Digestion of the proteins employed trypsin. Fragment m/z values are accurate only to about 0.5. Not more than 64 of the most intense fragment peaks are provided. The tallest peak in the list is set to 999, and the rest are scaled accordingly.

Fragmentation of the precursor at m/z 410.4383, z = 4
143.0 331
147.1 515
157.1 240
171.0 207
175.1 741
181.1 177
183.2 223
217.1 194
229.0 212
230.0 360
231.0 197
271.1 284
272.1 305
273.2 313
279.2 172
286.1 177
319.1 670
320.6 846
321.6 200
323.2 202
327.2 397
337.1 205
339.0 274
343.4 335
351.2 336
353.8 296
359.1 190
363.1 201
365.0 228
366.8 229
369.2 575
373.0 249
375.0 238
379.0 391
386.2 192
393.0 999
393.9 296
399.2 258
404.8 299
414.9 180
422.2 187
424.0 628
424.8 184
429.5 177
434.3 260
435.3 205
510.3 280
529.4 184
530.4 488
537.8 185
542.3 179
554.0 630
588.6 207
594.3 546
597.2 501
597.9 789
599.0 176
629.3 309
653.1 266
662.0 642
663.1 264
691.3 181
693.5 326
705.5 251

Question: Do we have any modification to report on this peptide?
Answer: No.

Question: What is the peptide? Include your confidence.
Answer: AASSESSGDREKDSGR
How sure: 0.99
Other possibilities: none in contention

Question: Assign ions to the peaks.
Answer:
175.1 → y1
319.1 → y3
434.3 → y4
691.3 → y6
510.3 → y9++
554.0 → y10++
597.2 → y11++
662.0 → y12++
705.5 → y13++
143.0 → b2
230.0 → b3
157.1 → y1-H2O

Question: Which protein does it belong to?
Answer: Splicing factor 3B subunit 2 (Sf3b2, Q3UJB0), residues 324 to 339.